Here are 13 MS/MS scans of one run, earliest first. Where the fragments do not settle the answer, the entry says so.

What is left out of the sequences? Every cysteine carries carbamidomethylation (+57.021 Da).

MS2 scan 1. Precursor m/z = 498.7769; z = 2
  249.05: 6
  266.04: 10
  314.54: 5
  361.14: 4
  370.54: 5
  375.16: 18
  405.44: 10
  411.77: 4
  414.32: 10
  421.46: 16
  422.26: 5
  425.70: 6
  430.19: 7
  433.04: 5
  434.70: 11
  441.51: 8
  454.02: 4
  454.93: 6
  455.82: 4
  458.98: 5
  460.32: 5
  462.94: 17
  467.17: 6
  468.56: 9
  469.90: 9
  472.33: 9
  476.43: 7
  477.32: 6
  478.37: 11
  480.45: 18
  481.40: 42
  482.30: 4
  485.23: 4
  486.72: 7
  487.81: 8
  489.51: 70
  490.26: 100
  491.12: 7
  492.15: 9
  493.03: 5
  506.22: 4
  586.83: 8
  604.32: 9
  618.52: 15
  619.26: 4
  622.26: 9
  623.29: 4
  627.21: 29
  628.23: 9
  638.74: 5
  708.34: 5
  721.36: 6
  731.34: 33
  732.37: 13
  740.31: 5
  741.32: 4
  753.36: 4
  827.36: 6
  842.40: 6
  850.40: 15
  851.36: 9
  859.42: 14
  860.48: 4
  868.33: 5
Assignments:
y3 +VEK	375.16
y6 +LKD	731.34
y7 +Q	859.42
y7^2+	430.19
b2 +HQ	266.04
b5 +LKD	622.26
b6 +V	721.36
b7 +E	850.40
y7-NH3	842.40
b2-NH3	249.05
b3-H2O	361.14
b5-H2O	604.32
precursor-H2O^2+	489.51
b5 isotope	623.29
y6 isotope	732.37
b7 isotope	851.36
y7 isotope	860.48
Potential peptides:
- HQLKDVEK [near certain]
Chemical formula: C43H73N13O14
Bond coverage: 5 of 7
Protein match: Plasma protease C1 inhibitor (Serping1, P97290)
Location: 369-376
Organism: Mus musculus

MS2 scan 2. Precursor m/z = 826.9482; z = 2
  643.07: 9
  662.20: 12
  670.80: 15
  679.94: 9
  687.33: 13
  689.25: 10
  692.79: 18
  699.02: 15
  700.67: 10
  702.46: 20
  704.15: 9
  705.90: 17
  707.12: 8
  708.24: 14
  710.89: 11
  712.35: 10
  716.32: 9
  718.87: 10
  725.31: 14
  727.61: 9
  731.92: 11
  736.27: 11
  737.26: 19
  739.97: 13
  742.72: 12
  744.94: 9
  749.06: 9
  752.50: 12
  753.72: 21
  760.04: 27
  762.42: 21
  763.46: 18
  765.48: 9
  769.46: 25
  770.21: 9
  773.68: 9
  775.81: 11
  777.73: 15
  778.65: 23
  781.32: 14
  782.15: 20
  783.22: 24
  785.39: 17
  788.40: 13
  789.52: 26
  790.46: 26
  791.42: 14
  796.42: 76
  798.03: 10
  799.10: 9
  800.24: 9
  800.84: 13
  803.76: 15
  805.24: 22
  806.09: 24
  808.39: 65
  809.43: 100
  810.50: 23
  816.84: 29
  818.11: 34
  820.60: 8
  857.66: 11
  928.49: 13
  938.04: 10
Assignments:
y8	928.49
b6	725.31
b7 +A	796.42
precursor-H2O^2+	818.11
Potential peptides:
- LHHSHIAPLENKEK [very likely]
Chemical formula: C73H117N23O21
Bond coverage: 2 of 13
Protein match: Protein TMEPAI (Pmepa1, Q9D7R2)
Location: 239-252
Organism: Mus musculus

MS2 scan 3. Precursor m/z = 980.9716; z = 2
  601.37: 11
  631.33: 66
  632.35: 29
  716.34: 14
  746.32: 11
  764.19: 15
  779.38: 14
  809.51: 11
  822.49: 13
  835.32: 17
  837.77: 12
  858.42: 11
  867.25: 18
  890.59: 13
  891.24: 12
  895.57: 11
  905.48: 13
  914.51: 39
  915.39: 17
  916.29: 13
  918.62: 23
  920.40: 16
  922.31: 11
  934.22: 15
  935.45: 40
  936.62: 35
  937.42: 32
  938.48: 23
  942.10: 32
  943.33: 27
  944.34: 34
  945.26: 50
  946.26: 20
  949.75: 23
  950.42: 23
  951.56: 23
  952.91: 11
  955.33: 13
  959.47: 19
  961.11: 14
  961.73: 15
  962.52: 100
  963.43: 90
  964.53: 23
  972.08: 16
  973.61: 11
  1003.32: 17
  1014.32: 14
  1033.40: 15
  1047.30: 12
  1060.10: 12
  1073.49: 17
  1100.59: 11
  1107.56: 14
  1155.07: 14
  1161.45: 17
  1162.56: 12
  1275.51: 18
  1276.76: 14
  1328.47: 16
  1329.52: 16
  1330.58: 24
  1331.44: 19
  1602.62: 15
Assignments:
y7	716.34
y10 +VTS	1003.32
y12 +GT	1161.45
y13 +N	1275.51
b17	1602.62
precursor-H2O^2+	972.08
y12 isotope	1162.56
Potential peptides:
- KGTENGVNGTVTSNGADSPR [very likely]
Chemical formula: C77H129N27O33
Bond coverage: 5 of 19
Protein match: Translocating chain-associated membrane protein 1 (Tram1, Q91V04)
Location: 348-367
Organism: Mus musculus

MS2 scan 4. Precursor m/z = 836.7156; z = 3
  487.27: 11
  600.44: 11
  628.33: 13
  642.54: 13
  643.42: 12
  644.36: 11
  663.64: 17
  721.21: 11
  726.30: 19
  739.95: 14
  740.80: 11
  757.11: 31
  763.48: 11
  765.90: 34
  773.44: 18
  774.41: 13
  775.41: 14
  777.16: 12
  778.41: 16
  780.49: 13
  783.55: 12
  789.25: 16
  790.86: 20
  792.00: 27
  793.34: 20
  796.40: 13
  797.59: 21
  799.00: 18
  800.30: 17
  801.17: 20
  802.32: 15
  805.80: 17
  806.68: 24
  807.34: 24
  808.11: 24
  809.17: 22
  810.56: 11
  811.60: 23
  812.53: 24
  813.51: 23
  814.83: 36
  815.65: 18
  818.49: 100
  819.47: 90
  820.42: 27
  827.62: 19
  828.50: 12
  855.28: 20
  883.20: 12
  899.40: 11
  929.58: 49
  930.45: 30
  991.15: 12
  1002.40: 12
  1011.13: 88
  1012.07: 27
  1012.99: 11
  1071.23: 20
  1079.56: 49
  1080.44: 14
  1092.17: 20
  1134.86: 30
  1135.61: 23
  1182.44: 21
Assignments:
y5	726.30
y6 +E	855.28
y15^2+	929.58
y16^2+ +Y	1011.13
y17^2+ +H	1079.56
y18^3+ +H	765.90
b11	1182.44
b14^2+ +KTN	763.48
b15^2+ +K	827.62
b15-H2O^2+	818.49
Potential peptides:
- AAAHHYGAQCDKTNKEFMLCR [very likely]
Chemical formula: C105H162N34O32S3
Bond coverage: 8 of 20
Protein match: NADH dehydrogenase [ubiquinone] 1 alpha subcomplex subunit 8 (Ndufa8, Q9DCJ5)
Location: 27-47
Organism: Mus musculus

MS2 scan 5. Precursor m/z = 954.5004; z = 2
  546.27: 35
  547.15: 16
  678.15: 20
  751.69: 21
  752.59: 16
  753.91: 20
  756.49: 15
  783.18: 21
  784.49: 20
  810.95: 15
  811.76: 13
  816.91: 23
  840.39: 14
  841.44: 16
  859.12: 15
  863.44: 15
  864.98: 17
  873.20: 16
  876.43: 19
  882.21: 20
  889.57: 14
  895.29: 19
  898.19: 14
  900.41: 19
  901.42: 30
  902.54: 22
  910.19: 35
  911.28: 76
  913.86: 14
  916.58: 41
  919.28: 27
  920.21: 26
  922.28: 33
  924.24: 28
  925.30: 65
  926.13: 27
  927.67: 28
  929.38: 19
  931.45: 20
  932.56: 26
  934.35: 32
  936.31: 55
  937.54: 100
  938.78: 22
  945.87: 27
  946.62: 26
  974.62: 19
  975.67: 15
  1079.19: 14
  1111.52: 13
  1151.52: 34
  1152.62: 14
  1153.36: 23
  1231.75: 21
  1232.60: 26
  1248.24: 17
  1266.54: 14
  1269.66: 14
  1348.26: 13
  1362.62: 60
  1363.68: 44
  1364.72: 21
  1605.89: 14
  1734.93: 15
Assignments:
y4	546.27
y15^2+	876.43
b8	911.28
b12	1362.62
y4 isotope	547.15
b12 isotope	1363.68
Potential peptides:
- RLEEQAALHKADIEER [toss-up]
- EVSGIKAAYEAELGDARK selected as M+1 [long shot]

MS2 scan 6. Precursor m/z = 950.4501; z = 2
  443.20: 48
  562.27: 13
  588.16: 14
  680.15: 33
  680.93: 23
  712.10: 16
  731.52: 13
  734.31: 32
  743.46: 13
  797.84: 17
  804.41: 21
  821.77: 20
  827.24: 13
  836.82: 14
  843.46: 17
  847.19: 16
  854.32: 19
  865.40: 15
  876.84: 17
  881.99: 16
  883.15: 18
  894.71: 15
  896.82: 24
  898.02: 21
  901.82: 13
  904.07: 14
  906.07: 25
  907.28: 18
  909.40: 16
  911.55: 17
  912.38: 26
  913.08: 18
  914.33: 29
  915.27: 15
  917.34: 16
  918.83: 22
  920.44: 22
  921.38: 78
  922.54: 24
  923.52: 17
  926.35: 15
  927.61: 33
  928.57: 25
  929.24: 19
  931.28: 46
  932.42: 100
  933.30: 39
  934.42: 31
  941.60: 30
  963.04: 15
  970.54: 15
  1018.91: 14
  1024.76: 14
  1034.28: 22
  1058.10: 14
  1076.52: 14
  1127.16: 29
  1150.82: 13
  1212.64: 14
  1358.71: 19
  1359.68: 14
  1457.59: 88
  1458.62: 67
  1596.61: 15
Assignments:
y3 +HMR	443.20
y9	1212.64
y13	1596.61
y14^2+ +R	876.84
b12	1457.59
precursor-H2O^2+	941.60
b12 isotope	1458.62
Potential peptides:
- FRDVLGHEQYPDHMR [very likely]
Chemical formula: C83H122N26O24S
Bond coverage: 4 of 14
Protein match: Transmembrane glycoprotein NMB (Gpnmb, Q99P91)
Location: 25-39
Organism: Mus musculus

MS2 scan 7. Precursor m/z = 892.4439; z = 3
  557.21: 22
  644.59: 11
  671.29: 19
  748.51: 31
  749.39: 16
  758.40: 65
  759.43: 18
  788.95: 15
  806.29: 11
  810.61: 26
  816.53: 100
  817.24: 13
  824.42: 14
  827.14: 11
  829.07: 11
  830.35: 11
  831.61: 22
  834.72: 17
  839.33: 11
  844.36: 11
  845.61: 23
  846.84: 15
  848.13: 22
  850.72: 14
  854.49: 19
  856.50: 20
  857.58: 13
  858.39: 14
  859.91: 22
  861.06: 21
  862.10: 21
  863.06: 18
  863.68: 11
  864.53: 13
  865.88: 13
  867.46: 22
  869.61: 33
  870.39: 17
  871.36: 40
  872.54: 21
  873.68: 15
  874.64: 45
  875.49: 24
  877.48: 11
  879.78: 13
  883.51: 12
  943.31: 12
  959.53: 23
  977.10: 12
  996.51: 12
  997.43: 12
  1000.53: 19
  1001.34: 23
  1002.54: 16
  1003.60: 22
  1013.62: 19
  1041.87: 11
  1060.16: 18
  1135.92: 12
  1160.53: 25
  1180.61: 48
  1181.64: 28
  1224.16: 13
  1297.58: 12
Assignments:
y5	557.21
y6 +N	671.29
y8 +IS	871.36
y9 +E	1000.53
y10 +C	1160.53
y17^2+	977.10
y21^2+	1224.16
y21^3+	816.53
b16^2+	959.53
b18^2+ +SN	1060.16
y7 or b13^2+	758.40
y8 isotope	872.54
Potential peptides:
- IDPIKREDAGEYQCEISNPVSVR [very likely]
Chemical formula: C113H183N33O40S
Bond coverage: 8 of 22
Protein match: Cell adhesion molecule CEACAM1 (Ceacam1, P31809)
Location: 381-403
Organism: Mus musculus

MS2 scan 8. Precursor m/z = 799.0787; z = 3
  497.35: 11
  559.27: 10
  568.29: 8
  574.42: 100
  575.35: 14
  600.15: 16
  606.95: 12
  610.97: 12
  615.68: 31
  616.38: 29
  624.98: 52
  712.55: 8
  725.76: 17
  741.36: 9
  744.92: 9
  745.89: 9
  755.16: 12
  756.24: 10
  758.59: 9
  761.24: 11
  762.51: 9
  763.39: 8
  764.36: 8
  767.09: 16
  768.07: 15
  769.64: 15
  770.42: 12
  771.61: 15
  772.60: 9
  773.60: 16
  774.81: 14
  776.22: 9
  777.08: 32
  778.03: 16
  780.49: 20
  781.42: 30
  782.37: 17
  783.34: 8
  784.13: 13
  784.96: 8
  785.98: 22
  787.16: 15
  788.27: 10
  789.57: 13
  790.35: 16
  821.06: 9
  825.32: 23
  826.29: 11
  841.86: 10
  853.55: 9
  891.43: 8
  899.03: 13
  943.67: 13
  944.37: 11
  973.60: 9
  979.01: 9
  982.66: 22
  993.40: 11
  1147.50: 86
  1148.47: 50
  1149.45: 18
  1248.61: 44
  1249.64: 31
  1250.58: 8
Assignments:
y5	600.15
y7 +PQ	825.32
y9 +PA	993.40
y9^2+	497.35
y11 +PG	1147.50
y11^2+	574.42
b7	761.24
b11^2+	568.29
b12 +L	1248.61
b12^2+	624.98
b16^2+	785.98
b20^2+	982.66
b12-H2O^2+	615.68
b16-H2O^2+	777.08
y7 isotope	826.29
y11 isotope	1148.47
b12 isotope	1249.64
Potential peptides:
- LSRPSYGSISSLPGPAPQPAPCR [very likely]
Chemical formula: C104H167N31O32S
Bond coverage: 7 of 22
Protein match: Natural resistance-associated macrophage protein 1 (Slc11a1, P41251)
Location: 10-32
Organism: Mus musculus

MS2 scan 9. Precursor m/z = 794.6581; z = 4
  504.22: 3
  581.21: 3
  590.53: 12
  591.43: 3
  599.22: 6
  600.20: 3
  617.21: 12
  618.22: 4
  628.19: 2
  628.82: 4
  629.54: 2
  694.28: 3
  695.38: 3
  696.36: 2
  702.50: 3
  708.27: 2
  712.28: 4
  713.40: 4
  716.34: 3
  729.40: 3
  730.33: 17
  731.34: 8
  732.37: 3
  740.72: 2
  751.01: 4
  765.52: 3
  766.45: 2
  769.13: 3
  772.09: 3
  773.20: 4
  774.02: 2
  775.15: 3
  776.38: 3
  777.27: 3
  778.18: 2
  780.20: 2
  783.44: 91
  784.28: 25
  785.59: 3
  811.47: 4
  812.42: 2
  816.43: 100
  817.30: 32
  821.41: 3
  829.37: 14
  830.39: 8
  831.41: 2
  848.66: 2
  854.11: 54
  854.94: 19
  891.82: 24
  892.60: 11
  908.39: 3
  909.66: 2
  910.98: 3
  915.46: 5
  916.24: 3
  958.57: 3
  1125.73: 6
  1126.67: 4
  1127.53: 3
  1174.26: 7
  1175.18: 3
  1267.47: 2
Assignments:
y7	811.47
y11^2+	590.53
y22^3+	783.44
y23^3+ +V	816.43
y24^3+ +I	854.11
y25^3+ +L	891.82
b5	504.22
b6 +L	617.21
b7 +I	730.33
b8 +V	829.37
b6-H2O	599.22
b9-H2O	908.39
b6-H2O isotope	600.20
b6 isotope	618.22
b7 isotope	731.34
y7 isotope	812.42
b8 isotope	830.39
Potential peptides:
- SSEEALIVPPDAVAVDCKDPGDVVPVGQRR [very likely]
Chemical formula: C135H223N39O47S
Bond coverage: 6 of 29
Protein match: Integral membrane protein 2B (Itm2b, O89051)
Location: 22-51
Organism: Mus musculus

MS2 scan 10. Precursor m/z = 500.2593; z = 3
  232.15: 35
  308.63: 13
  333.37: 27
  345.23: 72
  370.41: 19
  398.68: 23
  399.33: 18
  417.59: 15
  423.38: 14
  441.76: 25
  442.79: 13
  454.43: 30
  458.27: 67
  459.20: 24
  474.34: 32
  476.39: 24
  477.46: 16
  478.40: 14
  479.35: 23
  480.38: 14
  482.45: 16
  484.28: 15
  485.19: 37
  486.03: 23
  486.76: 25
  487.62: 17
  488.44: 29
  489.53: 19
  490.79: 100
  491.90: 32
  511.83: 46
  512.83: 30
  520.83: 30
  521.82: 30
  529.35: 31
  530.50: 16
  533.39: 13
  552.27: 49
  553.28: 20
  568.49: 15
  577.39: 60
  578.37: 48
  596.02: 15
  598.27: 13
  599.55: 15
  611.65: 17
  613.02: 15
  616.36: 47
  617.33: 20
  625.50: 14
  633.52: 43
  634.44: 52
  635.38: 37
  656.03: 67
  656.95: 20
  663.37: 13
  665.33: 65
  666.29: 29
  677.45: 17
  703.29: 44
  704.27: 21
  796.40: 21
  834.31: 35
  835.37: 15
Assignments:
y3 +YLK	423.38
y4 +E	552.27
y5 +L	665.33
y5^2+	333.37
y6 +M	796.40
y6^2+	398.68
y10^2+	599.55
y11^2+ +L	656.03
b7	703.29
b8 +M	834.31
b8^2+	417.59
b9^2+ +L	474.34
y4 isotope	553.28
y5 isotope	666.29
b7 isotope	704.27
b8 isotope	835.37
Potential peptides:
- GMLKDSAMLEYLK [likely]

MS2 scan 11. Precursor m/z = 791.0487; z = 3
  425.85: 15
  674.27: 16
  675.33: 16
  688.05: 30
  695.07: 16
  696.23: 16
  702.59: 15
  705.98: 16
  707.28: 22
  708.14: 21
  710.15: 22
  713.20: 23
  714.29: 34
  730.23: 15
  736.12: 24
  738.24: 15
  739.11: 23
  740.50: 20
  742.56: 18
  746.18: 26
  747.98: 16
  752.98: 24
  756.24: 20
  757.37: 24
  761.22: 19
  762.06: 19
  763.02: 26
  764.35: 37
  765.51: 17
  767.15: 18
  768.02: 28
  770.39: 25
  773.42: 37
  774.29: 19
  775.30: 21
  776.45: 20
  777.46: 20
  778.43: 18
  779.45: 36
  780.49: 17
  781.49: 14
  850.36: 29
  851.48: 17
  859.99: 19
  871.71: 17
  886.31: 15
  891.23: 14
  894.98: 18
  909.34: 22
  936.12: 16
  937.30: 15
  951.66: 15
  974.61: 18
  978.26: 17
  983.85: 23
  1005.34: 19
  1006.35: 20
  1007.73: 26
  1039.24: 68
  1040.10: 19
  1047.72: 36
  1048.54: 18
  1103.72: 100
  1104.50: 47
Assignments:
y7	850.36
y16^2+	936.12
y18^2+ +GS	1007.73
b8	713.20
b15^2+	761.22
b20^2+	1039.24
b21^2+ +E	1103.72
y7 isotope	851.48
Potential peptides:
- VLGSGSLVSMQDEAFPACKVEF [very likely]
Chemical formula: C104H163N25O34S2
Bond coverage: 6 of 21
Protein match: Microtubule-associated protein 1S (Map1s, Q8C052)
Location: 952-973
Organism: Mus musculus

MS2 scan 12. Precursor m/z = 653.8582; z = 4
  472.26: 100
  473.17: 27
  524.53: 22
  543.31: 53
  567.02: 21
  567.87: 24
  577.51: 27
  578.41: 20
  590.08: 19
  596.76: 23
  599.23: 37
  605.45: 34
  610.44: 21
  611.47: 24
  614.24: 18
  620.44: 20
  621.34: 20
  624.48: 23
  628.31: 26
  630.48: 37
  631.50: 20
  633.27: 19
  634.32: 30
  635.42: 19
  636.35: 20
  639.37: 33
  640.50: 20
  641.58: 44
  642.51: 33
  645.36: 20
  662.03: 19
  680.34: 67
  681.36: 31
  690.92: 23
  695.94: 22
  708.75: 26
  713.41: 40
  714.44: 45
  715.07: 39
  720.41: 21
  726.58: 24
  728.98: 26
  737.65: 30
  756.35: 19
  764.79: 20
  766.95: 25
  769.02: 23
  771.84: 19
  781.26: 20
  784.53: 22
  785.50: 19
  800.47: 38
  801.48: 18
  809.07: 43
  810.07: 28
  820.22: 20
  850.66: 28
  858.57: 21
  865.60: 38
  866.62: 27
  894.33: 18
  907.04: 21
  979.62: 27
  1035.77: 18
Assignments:
y4	472.26
y5 +A	543.31
y7 +GI	713.41
y8 +S	800.47
b7	680.34
b15^2+	769.02
b16^2+ +Y	850.66
b17^2+ +L	907.04
b20^2+ +SGI	1035.77
y4 isotope	473.17
b7 isotope	681.36
y8 isotope	801.48
Potential peptides:
- TAHISGLPPSTDFIVYLSGIAPSIR [very likely]
Chemical formula: C120H190N30O35
Bond coverage: 7 of 24
Protein match: Tenascin (Tnc, Q80YX1)
Location: 1401-1425
Organism: Mus musculus

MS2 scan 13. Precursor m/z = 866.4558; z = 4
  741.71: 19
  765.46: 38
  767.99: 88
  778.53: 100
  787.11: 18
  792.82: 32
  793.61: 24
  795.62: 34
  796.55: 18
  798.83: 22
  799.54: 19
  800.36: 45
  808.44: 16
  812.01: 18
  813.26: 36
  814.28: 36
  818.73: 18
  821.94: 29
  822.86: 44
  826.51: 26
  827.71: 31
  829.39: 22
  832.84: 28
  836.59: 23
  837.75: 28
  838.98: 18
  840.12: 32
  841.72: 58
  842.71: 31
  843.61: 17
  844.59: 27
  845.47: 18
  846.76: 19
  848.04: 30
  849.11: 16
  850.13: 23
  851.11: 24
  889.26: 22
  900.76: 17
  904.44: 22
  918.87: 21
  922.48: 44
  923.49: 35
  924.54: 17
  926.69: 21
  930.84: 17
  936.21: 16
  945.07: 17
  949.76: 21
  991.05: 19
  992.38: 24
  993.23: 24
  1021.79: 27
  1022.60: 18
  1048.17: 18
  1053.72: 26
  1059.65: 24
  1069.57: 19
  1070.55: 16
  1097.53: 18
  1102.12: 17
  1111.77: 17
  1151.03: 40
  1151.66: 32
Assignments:
y8	922.48
y9 +F	1069.57
b18^2+	991.05
b20^2+ +LQ	1111.77
b23^3+ +ATF	848.04
y9 isotope	1070.55
Potential peptides:
- QRDELGQGLQGVEQKVQSLQATFGTFESLLR [very likely]
Chemical formula: C150H244N44O50
Bond coverage: 4 of 30
Protein match: Cytoskeleton-associated protein 4 (Ckap4, Q8BMK4)
Location: 126-156
Organism: Mus musculus

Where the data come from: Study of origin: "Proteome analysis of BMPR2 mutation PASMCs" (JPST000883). Sample species: Mus musculus. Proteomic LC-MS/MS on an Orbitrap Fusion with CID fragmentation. Conditions of this sample: material: pulmonary artery smooth muscle cells; genotype: BMPR2 mutant, PERK conditional knockout; treatment: hypoxia. Digested with trypsin. Acquisition was done on Orbitrap Fusion ETD. Low-resolution MS/MS; allow 0.5 m/z on fragment masses.